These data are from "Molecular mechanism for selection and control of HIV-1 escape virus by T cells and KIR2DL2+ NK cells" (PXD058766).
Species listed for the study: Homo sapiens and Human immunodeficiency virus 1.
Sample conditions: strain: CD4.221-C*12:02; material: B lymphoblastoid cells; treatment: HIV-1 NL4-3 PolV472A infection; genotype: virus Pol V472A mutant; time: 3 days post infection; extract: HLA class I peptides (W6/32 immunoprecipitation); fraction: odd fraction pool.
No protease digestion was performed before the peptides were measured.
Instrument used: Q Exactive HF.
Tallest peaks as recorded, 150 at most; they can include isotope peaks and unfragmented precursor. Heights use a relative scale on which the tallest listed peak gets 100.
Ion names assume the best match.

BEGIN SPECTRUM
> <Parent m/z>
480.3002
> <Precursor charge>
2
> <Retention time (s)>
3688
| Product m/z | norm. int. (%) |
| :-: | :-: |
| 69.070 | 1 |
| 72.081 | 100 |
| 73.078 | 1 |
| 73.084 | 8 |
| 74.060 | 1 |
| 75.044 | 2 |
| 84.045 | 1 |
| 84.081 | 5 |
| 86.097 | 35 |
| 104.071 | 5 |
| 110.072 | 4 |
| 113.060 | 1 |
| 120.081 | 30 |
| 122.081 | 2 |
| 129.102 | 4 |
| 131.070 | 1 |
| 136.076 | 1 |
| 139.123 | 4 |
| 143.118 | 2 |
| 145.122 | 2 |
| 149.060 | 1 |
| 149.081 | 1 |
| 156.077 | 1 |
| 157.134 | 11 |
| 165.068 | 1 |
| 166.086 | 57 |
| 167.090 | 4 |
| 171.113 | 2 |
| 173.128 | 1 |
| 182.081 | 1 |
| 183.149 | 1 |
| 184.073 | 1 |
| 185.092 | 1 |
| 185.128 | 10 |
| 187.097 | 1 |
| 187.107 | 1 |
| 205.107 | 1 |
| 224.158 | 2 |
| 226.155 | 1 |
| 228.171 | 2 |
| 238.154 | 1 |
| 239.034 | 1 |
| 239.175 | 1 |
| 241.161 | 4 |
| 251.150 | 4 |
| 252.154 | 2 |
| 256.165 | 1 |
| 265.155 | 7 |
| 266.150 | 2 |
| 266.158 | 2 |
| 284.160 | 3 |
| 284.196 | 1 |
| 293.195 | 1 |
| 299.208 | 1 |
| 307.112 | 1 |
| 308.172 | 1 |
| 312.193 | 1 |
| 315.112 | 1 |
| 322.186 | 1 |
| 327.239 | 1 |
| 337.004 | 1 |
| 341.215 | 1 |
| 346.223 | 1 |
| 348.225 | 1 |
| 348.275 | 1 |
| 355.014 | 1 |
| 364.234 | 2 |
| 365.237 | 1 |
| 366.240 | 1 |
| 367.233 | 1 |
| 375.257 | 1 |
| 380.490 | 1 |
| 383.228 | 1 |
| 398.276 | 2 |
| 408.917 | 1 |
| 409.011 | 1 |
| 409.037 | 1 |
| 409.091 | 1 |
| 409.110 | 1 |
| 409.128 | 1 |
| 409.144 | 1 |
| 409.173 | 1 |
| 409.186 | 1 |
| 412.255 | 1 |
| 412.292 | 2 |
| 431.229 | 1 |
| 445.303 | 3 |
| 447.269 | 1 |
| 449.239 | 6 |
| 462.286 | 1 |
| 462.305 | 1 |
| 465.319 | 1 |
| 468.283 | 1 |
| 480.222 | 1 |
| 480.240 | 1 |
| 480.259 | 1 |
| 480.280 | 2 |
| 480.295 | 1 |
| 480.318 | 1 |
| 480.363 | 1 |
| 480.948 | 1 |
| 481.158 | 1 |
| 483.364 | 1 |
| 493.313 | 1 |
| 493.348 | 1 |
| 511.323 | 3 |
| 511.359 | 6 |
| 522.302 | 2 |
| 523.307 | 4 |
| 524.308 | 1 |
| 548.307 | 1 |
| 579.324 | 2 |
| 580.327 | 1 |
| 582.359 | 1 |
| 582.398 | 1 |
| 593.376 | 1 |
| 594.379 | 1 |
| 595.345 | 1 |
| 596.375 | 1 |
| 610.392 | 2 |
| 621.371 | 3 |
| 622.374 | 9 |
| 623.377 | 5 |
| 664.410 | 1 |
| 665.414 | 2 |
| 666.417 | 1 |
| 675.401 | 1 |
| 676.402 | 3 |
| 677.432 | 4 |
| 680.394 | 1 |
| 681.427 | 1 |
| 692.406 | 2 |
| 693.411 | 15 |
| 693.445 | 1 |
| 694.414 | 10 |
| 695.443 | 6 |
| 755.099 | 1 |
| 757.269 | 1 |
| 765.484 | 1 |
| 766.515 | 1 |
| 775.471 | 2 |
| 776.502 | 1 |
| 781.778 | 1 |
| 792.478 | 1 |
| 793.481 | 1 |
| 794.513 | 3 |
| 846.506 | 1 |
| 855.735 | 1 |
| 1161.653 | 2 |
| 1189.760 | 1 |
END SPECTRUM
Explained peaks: 166.086 y1, 265.155 y2, 449.239 y4, 548.307 y5, 676.402 y6, 775.471 y7, 846.506 y8, 185.128 b2, 284.196 b3, 412.292 b4, 511.359 b5, 695.443 b7, 348.225 b7++, 794.513 b8, 431.229 y4-H2O, 493.348 b5-H2O, 677.432 b7-H2O, 776.502 b8-H2O, 157.134 a2, 483.364 a5, 766.515 a8, 143.118 int AV-CO, 171.113 int AV, 185.092 int PS, 187.107 int SV, 228.171 int VK, 266.150 int VPS-H2O, 284.160 int VPS, 299.208 int AVK, 327.239 int VKV, 383.228 int VPSV, 398.276 int AVKV, 412.255 int KVPS, 72.081 imm(V), 84.081 imm(K-NH3), 86.097 imm(L/I), 120.081 imm(F), 73.084 imm(V) M+1, 167.090 y1 M+1, 266.158 y2 M+1
Top hit: IAVKVPSVF
Confidence: 0.99
Chemical formula: C47H78N10O11; Calculated mass: 958.5852 Da; Error: +0.7 ppm; Intensity explained: 67%; Backbone bonds with an ion: 7 of 8; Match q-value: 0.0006; Protein: Polyamine-transporting ATPase 13A3 (ATP13A3, Q9H7F0); Taxon: Homo sapiens
Probably mixed in: HIITGVAVF (2+, m/z 478.78): 251.150 b2, 364.234 b3, 522.302 b5, 621.371 b6, 692.406 b7